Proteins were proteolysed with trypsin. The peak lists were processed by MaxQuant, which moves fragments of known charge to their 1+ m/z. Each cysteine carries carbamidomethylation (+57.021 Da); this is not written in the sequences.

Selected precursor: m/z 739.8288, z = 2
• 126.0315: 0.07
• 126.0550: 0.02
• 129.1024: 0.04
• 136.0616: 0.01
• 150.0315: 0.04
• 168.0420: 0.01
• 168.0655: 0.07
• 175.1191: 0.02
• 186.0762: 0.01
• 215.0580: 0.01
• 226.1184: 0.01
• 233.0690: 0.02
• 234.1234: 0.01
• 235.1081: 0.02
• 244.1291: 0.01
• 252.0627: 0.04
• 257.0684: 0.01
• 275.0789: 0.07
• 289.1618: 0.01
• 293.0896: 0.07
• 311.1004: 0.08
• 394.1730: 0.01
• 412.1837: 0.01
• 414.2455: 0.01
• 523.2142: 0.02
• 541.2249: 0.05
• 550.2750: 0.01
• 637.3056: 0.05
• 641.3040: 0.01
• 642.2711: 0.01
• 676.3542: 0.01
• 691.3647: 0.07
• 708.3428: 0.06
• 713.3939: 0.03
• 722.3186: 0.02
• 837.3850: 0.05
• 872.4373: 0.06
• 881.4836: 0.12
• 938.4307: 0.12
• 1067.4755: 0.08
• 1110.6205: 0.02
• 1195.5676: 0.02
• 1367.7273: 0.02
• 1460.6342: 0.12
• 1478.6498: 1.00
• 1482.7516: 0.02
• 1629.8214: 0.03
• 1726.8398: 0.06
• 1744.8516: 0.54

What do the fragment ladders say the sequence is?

Precursor at m/z 739.8288 and 2+, hence neutral mass 1477.643 Da.

y ladder, starting at 19.018 for water plus a proton, read from the C-terminus:
y1 175.1191: +156.1013 = R
y2 289.1618: +114.0427 = N
y4 550.2750: +261.1132 = a gap that may be F + N (this step gives no order)
y5 637.3056: +87.0306 = S
y6 708.3428: +71.0372 = A
y7 837.3850: +129.0422 = E
y8 938.4307: +101.0457 = T
y9 1067.4755: +129.0448 = E
y10 1195.5676: +128.0921 = K
Difference between MH+ and the last y ion: 283.08 = an open gap

Reading the b ions from the N-terminus, with a proton (1.007) as the start:
b? 412.1837: +411.1764 = an open gap
b? 541.2249: +129.0412 = E
b? 642.2711: +101.0462 = T

From these steps alone: (283.08 Da)KETEAS(261.1132 Da)NR.

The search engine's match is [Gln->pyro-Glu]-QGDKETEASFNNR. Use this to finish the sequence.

Gap 283.08 -> [Gln->pyro-Glu]-QGD (283.080)
Gap 261.1132 -> FN (261.111)
Its calculated mass is 1477.643 Da, and the precursor gives 1477.643.

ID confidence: 99%
Peak annotations:
- y1, 175.1191
- y2, 289.1618
- y4, 550.2750
- y5, 637.3056
- y6, 708.3428
- y7, 837.3850
- y8, 938.4307
- y9, 1067.4755
- y10, 1195.5676
- b4, 412.1837
- b5, 541.2249
- b6, 642.2711
- b4-H2O, 394.1730
- b5-H2O, 523.2142
- prec, 1478.6498